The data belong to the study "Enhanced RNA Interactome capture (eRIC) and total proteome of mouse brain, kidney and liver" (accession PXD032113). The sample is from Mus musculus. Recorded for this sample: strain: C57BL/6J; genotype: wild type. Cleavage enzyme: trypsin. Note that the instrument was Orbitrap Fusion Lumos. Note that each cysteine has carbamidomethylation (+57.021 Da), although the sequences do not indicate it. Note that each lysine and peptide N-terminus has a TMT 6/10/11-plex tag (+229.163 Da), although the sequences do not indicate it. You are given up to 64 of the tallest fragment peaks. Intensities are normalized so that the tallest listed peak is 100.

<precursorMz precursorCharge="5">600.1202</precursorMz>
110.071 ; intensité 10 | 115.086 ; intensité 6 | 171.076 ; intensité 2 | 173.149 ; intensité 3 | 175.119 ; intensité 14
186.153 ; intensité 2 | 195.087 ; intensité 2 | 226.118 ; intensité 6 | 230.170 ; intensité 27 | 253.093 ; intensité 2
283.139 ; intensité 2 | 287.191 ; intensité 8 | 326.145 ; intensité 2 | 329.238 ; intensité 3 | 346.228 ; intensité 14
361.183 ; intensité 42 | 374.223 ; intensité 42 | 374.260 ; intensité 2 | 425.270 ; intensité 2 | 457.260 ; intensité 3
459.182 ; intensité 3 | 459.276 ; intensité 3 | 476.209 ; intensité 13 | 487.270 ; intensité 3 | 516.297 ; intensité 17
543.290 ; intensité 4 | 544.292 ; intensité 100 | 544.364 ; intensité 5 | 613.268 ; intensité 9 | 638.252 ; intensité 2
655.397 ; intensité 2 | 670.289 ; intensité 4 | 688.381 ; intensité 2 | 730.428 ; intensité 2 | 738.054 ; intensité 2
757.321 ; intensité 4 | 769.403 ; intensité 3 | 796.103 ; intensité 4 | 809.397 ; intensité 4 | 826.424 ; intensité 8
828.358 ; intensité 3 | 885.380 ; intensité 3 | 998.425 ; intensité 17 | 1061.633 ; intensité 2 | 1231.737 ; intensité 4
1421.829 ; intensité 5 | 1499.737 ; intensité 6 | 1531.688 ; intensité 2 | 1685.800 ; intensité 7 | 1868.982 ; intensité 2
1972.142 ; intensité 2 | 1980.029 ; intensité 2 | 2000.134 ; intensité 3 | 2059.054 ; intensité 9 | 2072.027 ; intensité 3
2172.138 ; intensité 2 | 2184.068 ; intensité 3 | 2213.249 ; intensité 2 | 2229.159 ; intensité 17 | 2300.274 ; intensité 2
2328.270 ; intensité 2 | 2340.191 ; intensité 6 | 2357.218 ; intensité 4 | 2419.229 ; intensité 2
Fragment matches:
| m/z | ion |
|---|---|
| 175.119 | y1 |
| 361.183 | y3 |
| 287.191 | b1 |
| 374.223 | b2 |
| 487.270 | b3 |
| 544.292 | b4 |
| 769.403 | b6 |
| 826.424 | b7 |
| 809.397 | b7-NH3 |
| 346.228 | a2 |
| 459.276 | a3 |
| 516.297 | a4 |
| 171.076 | int(P[Oxidation]G) |
| 226.118 | int(PQ) |
| 283.139 | int(GPQ) |
| 110.071 | imm H |
| 230.170 | cleaved tag |
Suggested sequence: GSP[Oxidation]GPQGIKGESGKP[Oxidation]GASGH[Oxidation]NGER, 40%
Observed mass: 2995.565 Da